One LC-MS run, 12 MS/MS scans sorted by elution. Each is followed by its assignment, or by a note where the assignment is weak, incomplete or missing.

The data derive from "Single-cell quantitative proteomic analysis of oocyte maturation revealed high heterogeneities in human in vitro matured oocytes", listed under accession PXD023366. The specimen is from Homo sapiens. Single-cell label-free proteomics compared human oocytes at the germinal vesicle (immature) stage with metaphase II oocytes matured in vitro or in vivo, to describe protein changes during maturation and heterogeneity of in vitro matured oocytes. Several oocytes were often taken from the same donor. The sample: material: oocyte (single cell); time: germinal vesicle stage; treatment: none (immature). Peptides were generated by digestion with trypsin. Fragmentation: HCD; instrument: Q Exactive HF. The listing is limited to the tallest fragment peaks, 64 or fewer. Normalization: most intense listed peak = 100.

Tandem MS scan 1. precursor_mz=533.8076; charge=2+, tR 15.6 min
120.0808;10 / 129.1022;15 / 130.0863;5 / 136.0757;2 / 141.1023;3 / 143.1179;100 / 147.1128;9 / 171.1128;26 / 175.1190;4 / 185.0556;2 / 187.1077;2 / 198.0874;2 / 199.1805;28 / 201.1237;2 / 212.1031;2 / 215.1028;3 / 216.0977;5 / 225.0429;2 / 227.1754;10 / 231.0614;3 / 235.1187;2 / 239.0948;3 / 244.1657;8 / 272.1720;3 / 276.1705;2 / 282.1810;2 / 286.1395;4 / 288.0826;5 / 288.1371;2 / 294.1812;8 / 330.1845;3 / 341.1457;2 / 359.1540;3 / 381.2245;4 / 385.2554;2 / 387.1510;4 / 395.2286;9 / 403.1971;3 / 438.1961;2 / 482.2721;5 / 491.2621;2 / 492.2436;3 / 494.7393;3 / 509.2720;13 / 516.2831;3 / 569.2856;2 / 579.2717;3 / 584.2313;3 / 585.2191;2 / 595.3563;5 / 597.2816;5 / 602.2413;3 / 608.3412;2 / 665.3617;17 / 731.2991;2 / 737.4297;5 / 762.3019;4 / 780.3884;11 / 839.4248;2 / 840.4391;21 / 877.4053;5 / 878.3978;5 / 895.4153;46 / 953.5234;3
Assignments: 147.1128 y1 +K | 244.1657 y2 +P | 381.2245 y3 +H | 482.2721 y4 +T | 595.3563 y5 +L | 737.4297 y7 +AA | 840.4391 y8 +C | 953.5234 y9 +L | 227.1754 b2 +LL | 330.1845 b3 +C | 129.1022 y1-H2O | 130.0863 y1-NH3 | 199.1805 a2 | 288.1371 int LCA
Best match: LLCAALTHPK - 0.99
Matched intensity: 26%
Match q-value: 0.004

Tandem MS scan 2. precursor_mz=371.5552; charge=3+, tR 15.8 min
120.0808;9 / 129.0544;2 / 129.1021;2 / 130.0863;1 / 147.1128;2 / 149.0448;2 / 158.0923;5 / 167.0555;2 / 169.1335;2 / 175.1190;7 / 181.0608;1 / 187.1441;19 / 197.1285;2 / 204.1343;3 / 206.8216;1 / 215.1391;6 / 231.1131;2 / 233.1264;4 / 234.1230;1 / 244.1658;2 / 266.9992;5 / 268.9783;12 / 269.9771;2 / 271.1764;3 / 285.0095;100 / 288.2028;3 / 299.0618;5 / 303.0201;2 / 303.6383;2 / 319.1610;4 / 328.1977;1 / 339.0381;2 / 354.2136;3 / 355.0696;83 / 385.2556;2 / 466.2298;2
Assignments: 175.1190 y1 +R | 288.2028 y2 +I | 385.2556 y3 +P | 271.1764 y5++ +VG | 158.0923 y1-NH3
Best match: EQIISVGPIR picked at isotope +1 - 0.40 or AIETRLPSPK picked at isotope +1 - 0.05 or anything else - 0.55

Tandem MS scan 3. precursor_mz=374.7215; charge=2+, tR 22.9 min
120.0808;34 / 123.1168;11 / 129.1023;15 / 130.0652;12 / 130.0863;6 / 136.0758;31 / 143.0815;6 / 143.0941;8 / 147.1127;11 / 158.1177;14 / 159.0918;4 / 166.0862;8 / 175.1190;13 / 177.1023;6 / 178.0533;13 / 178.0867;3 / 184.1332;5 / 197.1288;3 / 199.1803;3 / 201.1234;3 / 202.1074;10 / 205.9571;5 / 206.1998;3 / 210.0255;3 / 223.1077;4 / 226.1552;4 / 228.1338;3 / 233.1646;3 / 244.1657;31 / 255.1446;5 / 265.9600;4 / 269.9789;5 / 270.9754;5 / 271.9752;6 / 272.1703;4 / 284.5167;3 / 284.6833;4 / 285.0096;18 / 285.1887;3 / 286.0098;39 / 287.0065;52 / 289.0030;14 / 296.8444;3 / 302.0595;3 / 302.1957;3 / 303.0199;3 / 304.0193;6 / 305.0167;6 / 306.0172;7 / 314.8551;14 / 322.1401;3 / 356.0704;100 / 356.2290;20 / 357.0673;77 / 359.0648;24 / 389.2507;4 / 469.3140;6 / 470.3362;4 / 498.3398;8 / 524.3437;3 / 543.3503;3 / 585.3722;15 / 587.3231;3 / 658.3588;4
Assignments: 166.0862 y1 +F | 285.1887 b3 +KGV | 356.2290 b4 +A | 469.3140 b5 +I | 226.1552 b5-H2O++ | 120.0808 Imm-F
Best match: KGVAINF - 0.45 or anything else - 0.55

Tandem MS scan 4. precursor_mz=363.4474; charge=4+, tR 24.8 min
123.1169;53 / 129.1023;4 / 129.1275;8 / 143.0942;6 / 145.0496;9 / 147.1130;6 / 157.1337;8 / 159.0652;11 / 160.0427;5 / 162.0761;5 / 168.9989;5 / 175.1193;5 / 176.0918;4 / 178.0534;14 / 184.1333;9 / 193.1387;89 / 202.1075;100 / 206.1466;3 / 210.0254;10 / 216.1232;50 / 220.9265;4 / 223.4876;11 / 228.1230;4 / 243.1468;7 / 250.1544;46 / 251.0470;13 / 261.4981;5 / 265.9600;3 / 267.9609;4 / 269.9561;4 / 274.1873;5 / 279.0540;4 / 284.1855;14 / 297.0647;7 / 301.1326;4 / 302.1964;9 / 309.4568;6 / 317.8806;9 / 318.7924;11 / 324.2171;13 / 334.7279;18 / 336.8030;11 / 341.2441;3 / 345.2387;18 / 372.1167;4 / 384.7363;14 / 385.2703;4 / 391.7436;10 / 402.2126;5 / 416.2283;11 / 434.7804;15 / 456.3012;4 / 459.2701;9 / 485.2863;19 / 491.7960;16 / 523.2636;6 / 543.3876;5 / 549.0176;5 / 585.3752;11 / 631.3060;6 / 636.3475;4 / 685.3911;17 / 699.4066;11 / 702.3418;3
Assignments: 147.1130 y1 +K | 631.3060 y5 | 702.3418 y6 +A | 636.3475 b6 | 129.1023 y1-H2O | 157.1337 a2
Best match: LASHLNLAMCHLK - 0.50 or anything else - 0.50

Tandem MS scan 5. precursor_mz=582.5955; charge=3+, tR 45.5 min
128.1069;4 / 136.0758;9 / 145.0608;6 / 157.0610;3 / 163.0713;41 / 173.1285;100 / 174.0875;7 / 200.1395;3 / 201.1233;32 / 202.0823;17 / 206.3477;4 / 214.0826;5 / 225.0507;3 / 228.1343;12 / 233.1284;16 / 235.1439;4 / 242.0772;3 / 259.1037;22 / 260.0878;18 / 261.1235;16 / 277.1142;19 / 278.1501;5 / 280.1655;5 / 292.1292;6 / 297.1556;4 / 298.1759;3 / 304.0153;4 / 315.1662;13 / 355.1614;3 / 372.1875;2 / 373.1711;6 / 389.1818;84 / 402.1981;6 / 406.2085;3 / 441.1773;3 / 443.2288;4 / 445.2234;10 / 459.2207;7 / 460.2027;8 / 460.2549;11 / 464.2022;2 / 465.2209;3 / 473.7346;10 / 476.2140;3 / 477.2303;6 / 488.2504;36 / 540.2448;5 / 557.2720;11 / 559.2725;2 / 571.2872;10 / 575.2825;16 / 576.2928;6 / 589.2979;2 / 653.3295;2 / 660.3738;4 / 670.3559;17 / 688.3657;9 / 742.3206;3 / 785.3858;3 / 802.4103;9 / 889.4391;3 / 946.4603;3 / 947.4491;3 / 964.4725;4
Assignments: 576.2928 y4 | 742.3206 y12++ | 889.4391 b8 | 559.2725 y4-NH3 | 235.1439 a2 | 136.0758 Imm-Y
Best match: YVMLPVADQDQC(cam)IR with a calcium ion in place of two protons (+37.947 Da) (unlocalised) - 0.25 or anything else - 0.75

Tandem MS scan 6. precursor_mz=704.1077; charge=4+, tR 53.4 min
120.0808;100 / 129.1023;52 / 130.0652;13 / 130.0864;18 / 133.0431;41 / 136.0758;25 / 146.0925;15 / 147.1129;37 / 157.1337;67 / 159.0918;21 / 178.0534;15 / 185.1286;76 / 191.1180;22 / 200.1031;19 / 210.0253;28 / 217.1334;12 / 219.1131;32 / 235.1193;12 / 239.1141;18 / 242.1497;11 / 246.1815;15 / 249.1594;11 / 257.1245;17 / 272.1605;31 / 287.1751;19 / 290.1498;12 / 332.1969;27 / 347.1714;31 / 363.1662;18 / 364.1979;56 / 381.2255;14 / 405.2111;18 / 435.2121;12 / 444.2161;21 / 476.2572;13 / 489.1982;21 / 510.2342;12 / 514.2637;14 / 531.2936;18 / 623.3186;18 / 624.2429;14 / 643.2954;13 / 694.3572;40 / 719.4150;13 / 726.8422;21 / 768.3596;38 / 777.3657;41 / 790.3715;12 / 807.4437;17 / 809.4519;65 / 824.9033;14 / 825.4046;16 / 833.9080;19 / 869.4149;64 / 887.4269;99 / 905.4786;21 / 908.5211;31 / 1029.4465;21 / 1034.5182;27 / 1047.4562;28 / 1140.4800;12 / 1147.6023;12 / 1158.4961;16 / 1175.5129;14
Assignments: 147.1129 y1 +K | 719.4150 y6 | 905.4786 y8 +DA | 1034.5182 y9 +E | 1147.6023 y10 +L | 726.8422 b13++ | 777.3657 b14++ +T | 833.9080 b15++ +L | 129.1023 y1-H2O | 130.0864 y1-NH3 | 768.3596 b14-H2O++ | 824.9033 b15-H2O++ | 120.0808 Imm-F | 825.4046 b15-H2O++ isotope
Best match: KPFPINHGETSDETLLEDAIEVCKK - 0.90
Matched intensity: 25%
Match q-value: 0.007

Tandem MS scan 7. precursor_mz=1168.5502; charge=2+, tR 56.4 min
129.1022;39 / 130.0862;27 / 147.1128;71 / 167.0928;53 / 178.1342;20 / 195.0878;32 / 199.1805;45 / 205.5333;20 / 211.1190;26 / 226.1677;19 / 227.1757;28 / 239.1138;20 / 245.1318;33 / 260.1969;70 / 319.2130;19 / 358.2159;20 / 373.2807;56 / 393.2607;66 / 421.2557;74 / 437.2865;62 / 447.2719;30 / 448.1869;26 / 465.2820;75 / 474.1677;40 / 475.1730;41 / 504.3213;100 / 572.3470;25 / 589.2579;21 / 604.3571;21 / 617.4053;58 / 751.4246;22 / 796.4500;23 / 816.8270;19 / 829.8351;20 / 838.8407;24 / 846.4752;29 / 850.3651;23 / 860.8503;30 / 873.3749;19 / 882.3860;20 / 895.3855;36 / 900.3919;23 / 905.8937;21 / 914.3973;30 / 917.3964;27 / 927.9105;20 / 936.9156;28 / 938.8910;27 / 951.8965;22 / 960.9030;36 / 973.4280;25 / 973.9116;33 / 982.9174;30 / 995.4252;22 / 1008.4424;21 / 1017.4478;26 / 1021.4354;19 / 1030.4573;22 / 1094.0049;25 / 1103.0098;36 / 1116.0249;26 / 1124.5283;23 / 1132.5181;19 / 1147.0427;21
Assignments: 147.1128 y1 +K | 260.1969 y2 +I | 373.2807 y3 +L | 504.3213 y4 +M | 617.4053 y5 +I | 846.4752 y7 +ND | 227.1757 b2 +II | 465.2820 b4 +TH | 129.1022 y1-H2O | 130.0862 y1-NH3 | 1103.0098 y19-H2O++ | 447.2719 b4-H2O | 199.1805 a2 | 437.2865 a4 | 358.2159 int IML
Best match: IITHPNFNGNTLDNDIMLIK with an iron(III) ion in place of three protons (+52.911 Da) (unlocalised) - 0.40 or anything else - 0.60

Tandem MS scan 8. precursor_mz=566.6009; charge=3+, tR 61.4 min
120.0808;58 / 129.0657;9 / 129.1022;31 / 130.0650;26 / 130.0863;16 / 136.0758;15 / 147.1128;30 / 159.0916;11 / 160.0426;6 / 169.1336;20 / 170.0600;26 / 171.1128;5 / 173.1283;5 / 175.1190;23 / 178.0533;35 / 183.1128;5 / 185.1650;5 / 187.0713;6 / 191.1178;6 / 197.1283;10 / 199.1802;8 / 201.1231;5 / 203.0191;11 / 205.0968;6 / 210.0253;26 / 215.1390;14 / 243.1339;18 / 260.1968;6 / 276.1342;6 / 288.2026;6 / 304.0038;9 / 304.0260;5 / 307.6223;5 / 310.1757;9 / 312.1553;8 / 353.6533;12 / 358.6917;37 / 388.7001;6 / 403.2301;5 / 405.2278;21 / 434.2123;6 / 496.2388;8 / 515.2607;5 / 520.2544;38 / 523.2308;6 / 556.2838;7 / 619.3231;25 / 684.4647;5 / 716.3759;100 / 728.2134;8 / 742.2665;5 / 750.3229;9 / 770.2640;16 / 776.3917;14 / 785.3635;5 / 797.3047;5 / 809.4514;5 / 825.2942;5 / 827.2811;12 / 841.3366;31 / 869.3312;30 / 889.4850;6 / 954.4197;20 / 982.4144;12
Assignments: 175.1190 y1 +R | 405.2278 y3 +VM | 520.2544 y4 +D | 619.3231 y5 +V | 716.3759 y6 +P | 358.6917 y6++ | 785.3635 y13++ | 129.0657 b2 +GA | 770.2640 b7 | 869.3312 b8 +V | 982.4144 b9 +I | 742.2665 a7 | 841.3366 a8 | 954.4197 a9 | 312.1553 int PVD
Best match: GAEEMETVIPVDVMR + a sodium ion in place of a proton (+21.982 Da) (site open) - 0.90

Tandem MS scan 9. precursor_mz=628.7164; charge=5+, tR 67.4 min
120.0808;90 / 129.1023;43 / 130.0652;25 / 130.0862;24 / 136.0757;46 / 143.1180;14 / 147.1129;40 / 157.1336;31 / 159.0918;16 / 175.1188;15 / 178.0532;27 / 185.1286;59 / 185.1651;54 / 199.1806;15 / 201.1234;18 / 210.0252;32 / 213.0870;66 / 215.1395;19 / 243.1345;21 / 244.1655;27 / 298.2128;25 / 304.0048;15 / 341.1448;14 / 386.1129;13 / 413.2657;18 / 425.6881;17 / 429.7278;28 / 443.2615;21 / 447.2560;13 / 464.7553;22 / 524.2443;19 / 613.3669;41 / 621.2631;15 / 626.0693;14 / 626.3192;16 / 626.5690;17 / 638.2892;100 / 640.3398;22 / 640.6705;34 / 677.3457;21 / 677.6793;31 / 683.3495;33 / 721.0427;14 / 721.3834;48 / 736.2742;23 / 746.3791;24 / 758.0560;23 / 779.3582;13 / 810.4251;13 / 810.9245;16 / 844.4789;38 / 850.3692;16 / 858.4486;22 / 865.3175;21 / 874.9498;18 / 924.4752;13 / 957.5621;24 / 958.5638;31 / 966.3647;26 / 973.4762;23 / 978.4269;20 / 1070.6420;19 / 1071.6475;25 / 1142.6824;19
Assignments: 147.1129 y1 +K | 721.3834 y6 | 858.4486 y7 +H | 429.7278 y7++ | 746.3791 y12++ | 810.4251 y13++ +K | 874.9498 y14++ +E | 924.4752 y15++ +V | 640.3398 y16+++ +A | 683.3495 y17+++ +E | 721.0427 y18+++ +L | 524.2443 b5 | 638.2892 b6 +N | 850.3692 b8 +PD | 425.6881 b8++ | 978.4269 b9 +Q | 129.1023 y1-H2O | 130.0862 y1-NH3 | 201.1234 y2-NH3 | 621.2631 b6-NH3 | 341.1448 int PDQ | 120.0808 Imm-F | 136.0757 Imm-Y | 640.6705 y16+++ isotope | 810.9245 y13++ isotope
Best match: SGEHLNPDQLEAVEKYEEVLHNLEFAK picked at isotope +1 - 0.99
Matched intensity: 43%
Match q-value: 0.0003

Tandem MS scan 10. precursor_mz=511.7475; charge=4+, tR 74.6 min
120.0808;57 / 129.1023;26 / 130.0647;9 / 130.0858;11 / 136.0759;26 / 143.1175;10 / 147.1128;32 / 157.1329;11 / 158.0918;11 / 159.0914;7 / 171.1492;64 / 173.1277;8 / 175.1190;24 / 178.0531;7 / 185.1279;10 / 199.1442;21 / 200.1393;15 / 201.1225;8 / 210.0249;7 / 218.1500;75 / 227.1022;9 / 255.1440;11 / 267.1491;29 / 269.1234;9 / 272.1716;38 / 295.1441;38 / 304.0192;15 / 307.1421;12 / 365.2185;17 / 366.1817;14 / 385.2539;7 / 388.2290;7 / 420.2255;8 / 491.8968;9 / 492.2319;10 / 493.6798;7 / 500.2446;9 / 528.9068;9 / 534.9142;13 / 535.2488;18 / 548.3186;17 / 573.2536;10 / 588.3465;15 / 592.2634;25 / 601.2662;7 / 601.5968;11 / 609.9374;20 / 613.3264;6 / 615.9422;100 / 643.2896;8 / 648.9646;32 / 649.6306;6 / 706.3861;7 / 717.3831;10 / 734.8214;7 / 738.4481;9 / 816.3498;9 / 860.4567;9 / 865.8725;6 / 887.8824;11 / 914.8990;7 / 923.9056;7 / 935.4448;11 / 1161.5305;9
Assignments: 175.1190 y1 +R | 272.1716 y2 +P | 385.2539 y3 +I | 548.3186 y4 +Y | 706.3861 y6 +GT | 860.4567 y8 +GP | 887.8824 y15++ | 199.1442 b2 +VV | 158.0918 y1-NH3 | 255.1440 y2-NH3 | 914.8990 y16-NH3++ | 171.1492 a2 | 120.0808 Imm-F | 136.0759 Imm-Y | 159.0914 Imm-W
Best match: VVAGDEWLFEGPGTYIPR with a calcium ion in place of two protons (+37.947 Da); the site is not settled - 0.40 or anything else - 0.60

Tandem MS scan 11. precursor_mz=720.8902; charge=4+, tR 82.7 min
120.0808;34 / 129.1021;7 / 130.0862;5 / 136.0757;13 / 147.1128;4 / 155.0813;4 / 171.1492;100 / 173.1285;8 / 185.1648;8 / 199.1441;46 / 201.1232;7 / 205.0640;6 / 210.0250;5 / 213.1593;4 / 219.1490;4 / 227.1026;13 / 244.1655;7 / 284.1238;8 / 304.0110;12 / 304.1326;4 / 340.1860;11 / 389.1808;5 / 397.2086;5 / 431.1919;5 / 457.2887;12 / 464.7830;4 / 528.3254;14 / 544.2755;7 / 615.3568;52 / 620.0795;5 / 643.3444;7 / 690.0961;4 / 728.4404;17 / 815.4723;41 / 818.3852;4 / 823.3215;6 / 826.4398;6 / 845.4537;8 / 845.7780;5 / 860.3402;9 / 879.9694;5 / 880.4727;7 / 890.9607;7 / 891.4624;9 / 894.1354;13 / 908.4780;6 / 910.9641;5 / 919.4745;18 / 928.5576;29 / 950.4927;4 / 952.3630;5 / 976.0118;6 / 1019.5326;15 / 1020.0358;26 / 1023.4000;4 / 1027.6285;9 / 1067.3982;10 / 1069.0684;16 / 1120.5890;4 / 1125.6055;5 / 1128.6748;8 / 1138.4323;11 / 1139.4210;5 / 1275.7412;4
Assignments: 147.1128 y1 +K | 244.1655 y2 +P | 457.2887 y4 +GR | 528.3254 y5 +A | 615.3568 y6 +S | 728.4404 y7 +L | 815.4723 y8 +S | 928.5576 y9 +L | 464.7830 y9++ | 1027.6285 y10 +V | 1128.6748 y11 +T | 1275.7412 y12 +F | 879.9694 y16++ | 908.4780 y17++ +G | 845.7780 y24+++ | 199.1441 b2 +VV | 129.1021 y1-H2O | 130.0862 y1-NH3 | 171.1492 a2 | 155.0813 int GP | 173.1285 int SL-CO | 185.1648 int LV-CO | 201.1232 int SL | 213.1593 int LV | 227.1026 int PE | 284.1238 int GPE | 397.2086 int LGPE | 120.0808 Imm-F | 880.4727 y16++ isotope
Best match: VVFGPELVSLGPEEQFTVLSLSAGRPK and an aluminium ion in place of three protons (+23.958 Da), position not fixed by the fragments - 0.90

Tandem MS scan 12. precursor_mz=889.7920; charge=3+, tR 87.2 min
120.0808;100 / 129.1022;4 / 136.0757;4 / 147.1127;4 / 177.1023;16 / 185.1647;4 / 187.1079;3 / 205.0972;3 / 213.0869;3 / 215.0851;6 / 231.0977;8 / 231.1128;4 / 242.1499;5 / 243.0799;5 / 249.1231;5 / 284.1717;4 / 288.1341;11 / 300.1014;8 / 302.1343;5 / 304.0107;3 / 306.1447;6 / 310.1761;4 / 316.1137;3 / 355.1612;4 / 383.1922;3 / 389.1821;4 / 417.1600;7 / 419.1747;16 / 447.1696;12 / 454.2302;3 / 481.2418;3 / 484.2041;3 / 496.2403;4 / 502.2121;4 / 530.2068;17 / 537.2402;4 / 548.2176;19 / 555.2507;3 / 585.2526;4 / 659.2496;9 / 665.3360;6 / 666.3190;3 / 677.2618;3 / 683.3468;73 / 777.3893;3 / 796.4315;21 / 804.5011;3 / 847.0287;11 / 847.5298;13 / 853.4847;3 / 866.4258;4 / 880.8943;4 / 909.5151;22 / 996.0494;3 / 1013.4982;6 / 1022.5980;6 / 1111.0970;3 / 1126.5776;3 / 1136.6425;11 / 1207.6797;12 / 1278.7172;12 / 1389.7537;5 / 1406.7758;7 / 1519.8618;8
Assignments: 147.1127 y1 +K | 284.1717 y2 +H | 683.3468 y6 | 796.4315 y7 +L | 909.5151 y8 +L | 1022.5980 y9 +I | 1136.6425 y10 +N | 1207.6797 y11 +A | 1278.7172 y12 +A | 1406.7758 y13 +Q | 1519.8618 y14 +L | 853.4847 y16++ +SV | 996.0494 y19++ +ADV | 1111.0970 y21++ +TE | 243.0799 b2 +C(pyrocam)V | 300.1014 b3 +G | 447.1696 b4 +F | 548.2176 b5 +T | 677.2618 b6 +E | 129.1022 y1-H2O | 665.3360 y6-H2O | 666.3190 y6-NH3 | 1389.7537 y13-NH3 | 530.2068 b5-H2O | 659.2496 b6-H2O | 215.0851 a2 | 419.1747 a4 | 177.1023 int GF-CO | 187.1079 int VS | 205.0972 int GF | 213.0869 int TE-H2O | 231.0977 int TE | 231.1128 int FT-H2O | 242.1499 int LQ | 249.1231 int FT | 288.1341 int GFT-H2O | 302.1343 int TEA | 306.1447 int GFT | 316.1137 int EAD | 417.1600 int TEAD | 537.2402 int PSNTH | 120.0808 Imm-F
Best match: C(pyrocam)VGFTEADVSVLQAANILLPSNTHK - 0.75 or anything else - 0.25